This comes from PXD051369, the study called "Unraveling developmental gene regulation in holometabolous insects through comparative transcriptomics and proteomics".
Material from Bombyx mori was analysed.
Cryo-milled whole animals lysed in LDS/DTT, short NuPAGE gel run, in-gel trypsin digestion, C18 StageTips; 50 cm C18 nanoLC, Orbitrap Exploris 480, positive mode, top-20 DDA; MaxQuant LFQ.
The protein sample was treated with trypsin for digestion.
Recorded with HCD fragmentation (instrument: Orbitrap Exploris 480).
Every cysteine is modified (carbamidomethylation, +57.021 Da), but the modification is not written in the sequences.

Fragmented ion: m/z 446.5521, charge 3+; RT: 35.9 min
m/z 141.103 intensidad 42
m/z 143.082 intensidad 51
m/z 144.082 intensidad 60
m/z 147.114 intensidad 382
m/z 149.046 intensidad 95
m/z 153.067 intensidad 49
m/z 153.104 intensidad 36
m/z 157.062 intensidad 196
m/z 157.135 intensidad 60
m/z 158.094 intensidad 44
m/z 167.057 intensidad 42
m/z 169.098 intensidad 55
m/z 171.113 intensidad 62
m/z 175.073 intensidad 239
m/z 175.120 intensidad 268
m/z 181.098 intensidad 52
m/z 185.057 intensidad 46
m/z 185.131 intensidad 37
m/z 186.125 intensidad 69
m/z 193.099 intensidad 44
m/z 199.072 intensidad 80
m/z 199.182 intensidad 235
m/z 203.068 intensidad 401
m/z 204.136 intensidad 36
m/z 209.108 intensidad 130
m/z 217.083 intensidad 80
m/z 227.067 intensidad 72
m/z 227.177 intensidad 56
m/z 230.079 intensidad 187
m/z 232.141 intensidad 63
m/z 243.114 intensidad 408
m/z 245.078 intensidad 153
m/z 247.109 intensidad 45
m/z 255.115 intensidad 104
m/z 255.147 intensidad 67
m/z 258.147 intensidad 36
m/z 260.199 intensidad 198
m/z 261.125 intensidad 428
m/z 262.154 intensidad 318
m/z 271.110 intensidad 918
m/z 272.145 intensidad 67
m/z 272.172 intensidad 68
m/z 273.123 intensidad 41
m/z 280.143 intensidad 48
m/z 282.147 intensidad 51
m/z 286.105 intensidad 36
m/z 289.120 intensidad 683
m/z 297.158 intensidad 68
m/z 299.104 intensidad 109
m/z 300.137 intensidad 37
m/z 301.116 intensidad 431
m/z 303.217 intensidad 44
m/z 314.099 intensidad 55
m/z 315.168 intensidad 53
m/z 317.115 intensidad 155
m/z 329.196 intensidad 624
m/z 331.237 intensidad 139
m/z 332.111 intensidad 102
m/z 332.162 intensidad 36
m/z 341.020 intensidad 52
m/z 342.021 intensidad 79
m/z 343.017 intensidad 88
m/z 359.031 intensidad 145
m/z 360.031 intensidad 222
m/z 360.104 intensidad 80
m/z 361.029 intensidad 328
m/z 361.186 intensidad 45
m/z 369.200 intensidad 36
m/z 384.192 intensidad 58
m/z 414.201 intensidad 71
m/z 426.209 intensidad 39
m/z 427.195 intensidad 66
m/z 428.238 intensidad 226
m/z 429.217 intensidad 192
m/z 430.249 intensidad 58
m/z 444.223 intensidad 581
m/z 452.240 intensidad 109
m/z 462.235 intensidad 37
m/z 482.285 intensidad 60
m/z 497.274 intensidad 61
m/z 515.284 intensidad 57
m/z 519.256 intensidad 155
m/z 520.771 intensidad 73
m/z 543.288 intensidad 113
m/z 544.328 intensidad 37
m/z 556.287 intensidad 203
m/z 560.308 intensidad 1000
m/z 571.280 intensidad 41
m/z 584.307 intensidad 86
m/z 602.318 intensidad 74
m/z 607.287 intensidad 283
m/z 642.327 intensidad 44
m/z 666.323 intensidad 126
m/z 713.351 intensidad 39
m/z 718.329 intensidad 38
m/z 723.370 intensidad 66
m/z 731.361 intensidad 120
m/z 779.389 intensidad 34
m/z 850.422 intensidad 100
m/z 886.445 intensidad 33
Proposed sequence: KGELSSEYN[+0.9840]GPR (confidence 99%)
Chemical formula: C56H88N16O22
Calculated mass: 1336.6259 Da
Precursor error: +6.4 ppm
Matched intensity: 19%
Bonds covered: 9 of 11
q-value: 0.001
Protein match: Protein disulfide-isomerase (erp57, Q587N3)
Protein positions: 106-117
Order not fixed by the main ion series: K1-G2, L4-S5
Fragment matches:
y1-NH3+: 158.094
b2-NH3+: 169.098
y1+: 175.120
b2+: 186.125
y2-NH3+: 255.147
b5++: 258.147
y2+: 272.172
b3-H2O+: 297.158
b3+: 315.168
y3+: 329.196
y4-H2O+: 426.209
y4-NH3+: 427.195
y4+: 444.223
b5-H2O+: 497.274
b5+: 515.284
b6-H2O+: 584.307
b6+: 602.318
y5+: 607.287
b7-H2O+: 713.351
b7+: 731.361